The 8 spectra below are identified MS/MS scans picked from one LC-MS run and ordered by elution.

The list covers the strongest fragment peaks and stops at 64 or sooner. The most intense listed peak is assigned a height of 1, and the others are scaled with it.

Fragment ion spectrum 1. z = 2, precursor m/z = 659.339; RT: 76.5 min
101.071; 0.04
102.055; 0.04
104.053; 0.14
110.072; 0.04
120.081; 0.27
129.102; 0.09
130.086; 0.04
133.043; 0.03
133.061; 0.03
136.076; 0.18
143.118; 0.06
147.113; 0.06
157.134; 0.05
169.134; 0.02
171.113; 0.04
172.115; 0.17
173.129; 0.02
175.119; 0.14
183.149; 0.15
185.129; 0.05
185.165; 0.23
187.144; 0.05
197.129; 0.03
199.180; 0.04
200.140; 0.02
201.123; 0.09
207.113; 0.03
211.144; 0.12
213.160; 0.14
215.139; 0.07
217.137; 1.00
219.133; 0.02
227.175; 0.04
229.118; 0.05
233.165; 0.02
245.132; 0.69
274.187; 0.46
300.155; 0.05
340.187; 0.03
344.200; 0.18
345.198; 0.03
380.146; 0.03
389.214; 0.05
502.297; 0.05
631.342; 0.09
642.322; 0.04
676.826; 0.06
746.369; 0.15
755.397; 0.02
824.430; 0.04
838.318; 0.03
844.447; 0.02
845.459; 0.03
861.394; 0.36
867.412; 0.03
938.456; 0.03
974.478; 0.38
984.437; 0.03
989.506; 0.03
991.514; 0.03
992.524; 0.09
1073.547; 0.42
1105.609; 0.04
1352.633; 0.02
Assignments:
y(1) +R 175.119
y(2) +V 274.187
y(3) +D 389.214
y(4) +I 502.297
y(5) +E 631.342
y(6) +D 746.369
y(7) +D 861.394
y(8) +L 974.478
y(9) +V 1073.547
b(2) +MI 245.132
b(3) +V 344.200
a(2) 217.137
int IV-CO 185.165
int LD-CO 201.123
int IV 213.160
int LD 229.118
imm(E) 102.055
imm(M) 104.053
Proposed sequence: MIVLDDEIDVR, probability 99%

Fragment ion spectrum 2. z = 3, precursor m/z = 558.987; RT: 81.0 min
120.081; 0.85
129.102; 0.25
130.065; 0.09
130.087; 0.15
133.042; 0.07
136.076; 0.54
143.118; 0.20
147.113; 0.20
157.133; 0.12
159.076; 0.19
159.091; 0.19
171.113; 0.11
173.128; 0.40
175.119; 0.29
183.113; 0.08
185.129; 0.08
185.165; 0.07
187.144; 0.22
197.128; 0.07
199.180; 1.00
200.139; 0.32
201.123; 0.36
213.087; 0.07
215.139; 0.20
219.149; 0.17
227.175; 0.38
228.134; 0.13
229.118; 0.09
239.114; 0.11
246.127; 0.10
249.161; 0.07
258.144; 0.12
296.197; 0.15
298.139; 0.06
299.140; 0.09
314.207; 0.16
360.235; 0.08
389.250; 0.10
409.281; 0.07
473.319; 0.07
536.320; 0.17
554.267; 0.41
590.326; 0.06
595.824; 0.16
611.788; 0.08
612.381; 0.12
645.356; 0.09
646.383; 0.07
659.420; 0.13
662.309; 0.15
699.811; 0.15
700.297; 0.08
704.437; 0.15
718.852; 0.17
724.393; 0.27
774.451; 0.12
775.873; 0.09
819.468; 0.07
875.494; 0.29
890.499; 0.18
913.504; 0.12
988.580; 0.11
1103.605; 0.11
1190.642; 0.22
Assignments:
y(1) +R 175.119
y(3) +GK 360.235
y(4) +L 473.319
y(6) +SV 659.420
y(7) +D 774.451
y(8) +T 875.494
y(9) +L 988.580
y(10) +D 1103.605
y(11) +S 1190.642
y(11)^2 595.824
y(12)^2 +V 645.356
y(14)^2 +SA 724.393
b(2) +II 227.175
b(3) +S 314.207
b(3)-H2O 296.197
a(2) 199.180
int SAV 258.144
Proposed sequence: IISAVSDLTDSVLGKR picked at isotope +1, probability 99%

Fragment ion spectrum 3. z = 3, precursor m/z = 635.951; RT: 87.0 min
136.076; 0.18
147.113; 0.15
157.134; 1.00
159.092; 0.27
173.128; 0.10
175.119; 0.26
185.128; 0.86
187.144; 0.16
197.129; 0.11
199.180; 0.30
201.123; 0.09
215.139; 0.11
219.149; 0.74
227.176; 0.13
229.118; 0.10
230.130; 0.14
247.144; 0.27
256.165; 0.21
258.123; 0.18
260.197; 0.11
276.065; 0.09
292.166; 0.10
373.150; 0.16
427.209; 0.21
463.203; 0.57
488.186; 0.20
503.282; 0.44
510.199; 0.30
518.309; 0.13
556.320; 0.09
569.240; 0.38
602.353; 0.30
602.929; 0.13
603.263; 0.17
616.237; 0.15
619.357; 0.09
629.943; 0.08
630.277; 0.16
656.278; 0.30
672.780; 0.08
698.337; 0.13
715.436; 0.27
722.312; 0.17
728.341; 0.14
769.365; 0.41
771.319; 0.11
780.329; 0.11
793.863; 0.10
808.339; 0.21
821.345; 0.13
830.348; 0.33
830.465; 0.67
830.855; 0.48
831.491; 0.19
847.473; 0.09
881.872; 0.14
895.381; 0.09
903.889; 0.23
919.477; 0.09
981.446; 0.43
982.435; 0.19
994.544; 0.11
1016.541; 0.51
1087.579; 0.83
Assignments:
y(1) +R 175.119
y(5) 656.278
y(6) +L 769.365
y(8) +PD 981.446
y(10)^2 +PD[+37.9469] 616.237
y(11)^2 +L 672.780
y(12)^2 +V 722.312
y(14)^2 +TD 830.348
y(15)^2 +F 903.889
y(15)^3 602.929
b(2) +VF 247.144
y(13)-NH3^2 771.319
y(14)-H2O^2 821.345
y(15)-NH3^2 895.381
a(2) 219.149
precursor-H2O^3 629.943
precursor-NH3^3 630.277
imm(Y) 136.076
y(15)^3 isotope 603.263
y(14)^2 isotope 830.855
Proposed sequence: VFTDVLPDPDLGTC[+57.0215]YR with a calcium ion in place of two protons (+37.947 Da); the site is not settled, probability 90%

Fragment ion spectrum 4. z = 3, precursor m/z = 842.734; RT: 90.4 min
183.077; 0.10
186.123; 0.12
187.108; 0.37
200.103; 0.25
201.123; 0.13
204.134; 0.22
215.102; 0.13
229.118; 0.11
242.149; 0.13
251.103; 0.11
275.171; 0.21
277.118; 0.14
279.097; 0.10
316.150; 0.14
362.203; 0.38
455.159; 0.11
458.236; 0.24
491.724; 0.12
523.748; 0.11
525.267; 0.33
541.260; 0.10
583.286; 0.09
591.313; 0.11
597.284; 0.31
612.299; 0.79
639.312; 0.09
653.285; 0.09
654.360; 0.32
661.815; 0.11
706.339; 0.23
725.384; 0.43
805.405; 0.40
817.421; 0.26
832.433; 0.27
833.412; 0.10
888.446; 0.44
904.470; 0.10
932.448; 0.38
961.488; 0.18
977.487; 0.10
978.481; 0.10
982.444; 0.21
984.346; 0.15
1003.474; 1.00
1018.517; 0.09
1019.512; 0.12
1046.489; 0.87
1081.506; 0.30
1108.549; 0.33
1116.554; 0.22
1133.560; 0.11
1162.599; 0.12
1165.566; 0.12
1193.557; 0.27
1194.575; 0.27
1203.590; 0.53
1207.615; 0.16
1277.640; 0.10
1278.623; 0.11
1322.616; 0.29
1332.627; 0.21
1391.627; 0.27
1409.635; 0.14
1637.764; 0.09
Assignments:
y(2) +GK 204.134
y(3) +A 275.171
y(4) +S 362.203
y(5) +Y 525.267
y(6) +S 612.299
y(7) +L 725.384
y(8) +Y 888.446
y(9) +D 1003.474
y(10) +I 1116.554
y(11) +S 1203.590
y(12) +E 1332.627
b(2) +DV 215.102
b(4) +SR 458.236
b(6) +PV 654.360
b(7) +Y 817.421
b(8) +D 932.448
b(9) +N 1046.489
b(9)^2 523.748
b(10) +F 1193.557
b(10)^2 597.284
b(12) +ES 1409.635
y(2)-H2O 186.123
b(11)-NH3^2 653.285
b(12)-H2O 1391.627
a(2) 187.108
a(10) 1165.566
int SI 201.123
int ID 229.118
int SY 251.103
int FE 277.118
int YD 279.097
int SID 316.150
Proposed sequence: DVSRPVYDNFESIDYLSYSAGK picked at isotope +1, probability 99%

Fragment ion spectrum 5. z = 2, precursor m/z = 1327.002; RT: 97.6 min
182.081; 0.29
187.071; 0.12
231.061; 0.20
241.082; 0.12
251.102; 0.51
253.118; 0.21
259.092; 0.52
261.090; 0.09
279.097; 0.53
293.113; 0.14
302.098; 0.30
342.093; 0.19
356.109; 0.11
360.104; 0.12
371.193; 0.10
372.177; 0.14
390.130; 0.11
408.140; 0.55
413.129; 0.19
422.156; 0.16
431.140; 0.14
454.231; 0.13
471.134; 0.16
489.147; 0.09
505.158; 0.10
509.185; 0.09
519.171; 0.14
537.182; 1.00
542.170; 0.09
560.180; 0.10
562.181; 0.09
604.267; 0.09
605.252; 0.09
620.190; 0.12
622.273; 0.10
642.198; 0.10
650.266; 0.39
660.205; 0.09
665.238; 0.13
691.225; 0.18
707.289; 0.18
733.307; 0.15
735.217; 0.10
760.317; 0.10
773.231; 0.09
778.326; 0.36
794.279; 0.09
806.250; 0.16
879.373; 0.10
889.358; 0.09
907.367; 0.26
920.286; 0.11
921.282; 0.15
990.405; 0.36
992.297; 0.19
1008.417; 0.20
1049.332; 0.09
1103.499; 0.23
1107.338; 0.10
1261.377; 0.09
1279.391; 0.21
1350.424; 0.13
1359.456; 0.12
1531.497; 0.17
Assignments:
y(1) +Y 182.081
y(2) +A 253.118
y(12) 1359.456
y(14) +GD 1531.497
b(2) +DY 279.097
b(3) +E 408.140
b(4) +E 537.182
b(5) +I 650.266
b(6) +G 707.289
b(7) +A 778.326
b(8) +E 907.367
b(9) +T 1008.417
b(2)-H2O 261.090
b(3)-H2O 390.130
b(4)-H2O 519.171
b(7)-H2O 760.317
b(8)-H2O 889.358
b(9)-H2O 990.405
b(10)-H2O 1103.499
a(2) 251.102
a(4) 509.185
a(5) 622.273
a(8) 879.373
int GE 187.071
int DD 231.061
int EE-H2O 241.082
int EE 259.092
int YE 293.113
int DGE 302.098
int EDD-H2O 342.093
int EDD 360.104
int EIGA 371.193
int EEI 372.177
int YEE 422.156
int EGED 431.140
int EEDD 489.147
int EDME 505.158
Proposed sequence: DYEEIGAETLGDGEGEDMEEDDAY picked at isotope +1, probability 99%

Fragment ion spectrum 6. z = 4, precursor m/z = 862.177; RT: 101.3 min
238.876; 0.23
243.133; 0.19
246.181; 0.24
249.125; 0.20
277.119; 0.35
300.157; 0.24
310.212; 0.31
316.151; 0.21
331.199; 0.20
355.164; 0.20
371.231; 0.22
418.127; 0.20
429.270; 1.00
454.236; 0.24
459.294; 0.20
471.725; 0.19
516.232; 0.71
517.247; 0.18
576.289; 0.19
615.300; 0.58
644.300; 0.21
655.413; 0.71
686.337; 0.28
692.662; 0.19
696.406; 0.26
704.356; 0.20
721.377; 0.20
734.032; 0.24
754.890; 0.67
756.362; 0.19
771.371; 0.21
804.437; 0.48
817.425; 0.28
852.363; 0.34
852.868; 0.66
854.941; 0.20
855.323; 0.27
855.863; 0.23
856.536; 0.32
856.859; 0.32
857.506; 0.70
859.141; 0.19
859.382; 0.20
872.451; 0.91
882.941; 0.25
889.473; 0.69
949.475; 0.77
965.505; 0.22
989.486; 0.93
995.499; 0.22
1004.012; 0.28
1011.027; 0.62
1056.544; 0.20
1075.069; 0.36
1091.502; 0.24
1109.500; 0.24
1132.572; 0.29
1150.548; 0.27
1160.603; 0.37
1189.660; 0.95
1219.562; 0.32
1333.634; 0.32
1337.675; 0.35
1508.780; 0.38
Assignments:
y(2) +VK 246.181
y(4) +NV 459.294
y(6) +PV 655.413
y(14)^2 704.356
y(15) +T 1508.780
y(15)^2 754.890
y(16)^2 +V 804.437
y(20)^2 1011.027
y(22)^2 +GA 1075.069
y(23)^2 +D 1132.572
b(3) +AEV 300.157
b(5) +TD 516.232
b(6) +V 615.300
b(7) +A 686.337
b(9) +SV 872.451
int VTD 316.151
Proposed sequence: AEVTDVASVC[+57.0215]FDGANSVLVTAETAAGHDPVNVVK picked at isotope +3, probability 90%

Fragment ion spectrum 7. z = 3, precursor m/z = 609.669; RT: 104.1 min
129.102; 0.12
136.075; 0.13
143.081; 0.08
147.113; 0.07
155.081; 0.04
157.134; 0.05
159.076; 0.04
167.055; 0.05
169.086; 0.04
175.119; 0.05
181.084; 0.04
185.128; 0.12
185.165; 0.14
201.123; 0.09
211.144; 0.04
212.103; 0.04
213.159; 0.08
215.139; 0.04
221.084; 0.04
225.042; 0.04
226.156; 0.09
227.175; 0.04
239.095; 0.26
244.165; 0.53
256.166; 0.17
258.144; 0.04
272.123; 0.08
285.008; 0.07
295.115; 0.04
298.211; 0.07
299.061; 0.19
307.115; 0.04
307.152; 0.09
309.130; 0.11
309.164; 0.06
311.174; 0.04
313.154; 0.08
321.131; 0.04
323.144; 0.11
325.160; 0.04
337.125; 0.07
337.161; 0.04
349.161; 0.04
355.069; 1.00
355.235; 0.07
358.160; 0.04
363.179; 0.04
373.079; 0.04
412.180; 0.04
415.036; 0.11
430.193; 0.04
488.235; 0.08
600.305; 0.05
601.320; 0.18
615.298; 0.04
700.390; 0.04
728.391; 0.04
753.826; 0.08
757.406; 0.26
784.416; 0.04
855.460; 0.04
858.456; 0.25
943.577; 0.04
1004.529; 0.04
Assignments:
y(1) +K 147.113
y(2) +P 244.165
y(4) +ED 488.235
y(5) +L 601.320
y(6) +V 700.390
y(7) +G 757.406
y(8) +T 858.456
b(2) +AA 143.081
b(3) +I 256.166
b(4) +V 355.235
b(9) 784.416
b(10) +A 855.460
y(1)-H2O 129.102
y(2)-H2O 226.156
int VAS 258.144
int AAE 272.123
int LED 358.160
Proposed sequence: AAIVASAAEALTGVLEDPK picked at isotope +1, probability 99%

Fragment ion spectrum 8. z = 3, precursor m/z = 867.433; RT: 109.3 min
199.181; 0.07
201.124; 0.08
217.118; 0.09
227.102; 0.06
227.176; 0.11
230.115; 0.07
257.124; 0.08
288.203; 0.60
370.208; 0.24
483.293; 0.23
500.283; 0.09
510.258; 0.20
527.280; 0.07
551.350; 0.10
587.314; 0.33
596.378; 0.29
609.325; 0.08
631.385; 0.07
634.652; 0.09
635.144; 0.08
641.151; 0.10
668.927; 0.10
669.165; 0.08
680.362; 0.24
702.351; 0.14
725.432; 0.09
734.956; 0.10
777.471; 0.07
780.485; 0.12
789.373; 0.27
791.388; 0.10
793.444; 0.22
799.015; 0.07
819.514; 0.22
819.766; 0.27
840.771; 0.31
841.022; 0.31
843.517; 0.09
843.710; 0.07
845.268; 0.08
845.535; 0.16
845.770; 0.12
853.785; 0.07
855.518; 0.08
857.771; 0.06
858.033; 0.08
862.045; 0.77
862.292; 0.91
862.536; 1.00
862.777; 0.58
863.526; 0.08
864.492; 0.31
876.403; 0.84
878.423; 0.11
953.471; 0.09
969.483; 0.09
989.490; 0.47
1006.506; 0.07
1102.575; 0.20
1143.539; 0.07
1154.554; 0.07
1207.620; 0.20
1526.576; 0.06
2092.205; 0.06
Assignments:
y(4) 510.258
y(5) +V 609.325
y(6) +A 680.362
y(7) +L 793.444
y(8) +A 864.492
y(11) +DDL 1207.620
b(7) 791.388
b(6)-H2O 702.351
Proposed sequence: KFSEDLAEQSSAVDDLALAVSEFK picked at isotope +1, probability 90%

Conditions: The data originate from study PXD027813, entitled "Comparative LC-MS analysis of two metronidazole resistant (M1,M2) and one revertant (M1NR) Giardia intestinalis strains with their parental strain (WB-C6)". The sample was taken from Giardia lamblia ATCC 50803. The sample: material: trophozoite cells; medium: TYI-S-33; strain: WB-C6; genotype: parental, metronidazole sensitive. Enzyme: trypsin. Spectra were acquired by HCD fragmentation; the instrument was Q Exactive Plus.